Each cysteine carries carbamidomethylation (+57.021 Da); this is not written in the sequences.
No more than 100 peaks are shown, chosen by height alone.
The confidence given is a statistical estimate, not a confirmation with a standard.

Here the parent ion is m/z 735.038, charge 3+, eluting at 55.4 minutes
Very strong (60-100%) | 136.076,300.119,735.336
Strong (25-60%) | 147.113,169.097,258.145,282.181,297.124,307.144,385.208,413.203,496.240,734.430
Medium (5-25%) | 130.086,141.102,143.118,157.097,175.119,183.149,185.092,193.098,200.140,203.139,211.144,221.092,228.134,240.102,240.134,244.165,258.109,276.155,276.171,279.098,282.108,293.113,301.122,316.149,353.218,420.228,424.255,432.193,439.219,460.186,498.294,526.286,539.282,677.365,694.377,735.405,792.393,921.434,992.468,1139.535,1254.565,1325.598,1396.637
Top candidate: LPSDLPALAADFAEDKEICK
Confidence: 99%
Modified residues: only the fixed ones
Elemental formula: C97H155N23O33S
Bonds covered: 15 of 19
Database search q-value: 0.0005
Taxon: Equus caballus
Precursor neutral mass: 2202.092 Da
Order not fixed by the main ion series: L1-P2, S3-D4, P6-A7, K16-E17
Matched peaks:
130.086	y1-NH3
147.113	y1
183.149	a2
211.144	b2
258.109	internal AAD
282.108	internal PSD-H2O
282.181	internal LPA
300.119	internal PSD
301.122	internal PSD isotope
307.144	y2
316.149	internal SDL
353.218	internal PALA
385.208	a4
413.203	b4
420.228	y3
424.255	internal PALAA
498.294	a5
526.286	b5
539.282	internal PALAAD
677.365	y5
694.377	b7
792.393	y6
921.434	y7
992.468	y8
1139.535	y9
1254.565	y10
1325.598	y11
1396.637	y12

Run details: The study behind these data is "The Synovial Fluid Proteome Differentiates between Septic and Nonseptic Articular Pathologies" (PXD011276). The sample originates from Equus caballus. Conditions of this sample: material: synovial fluid; health: healthy; collection: post mortem, abattoir; extract: ProteoMiner low-abundance protein enrichment, on-bead tryptic digest. The protease used was trypsin. The experiment used Q Exactive as its mass spectrometer.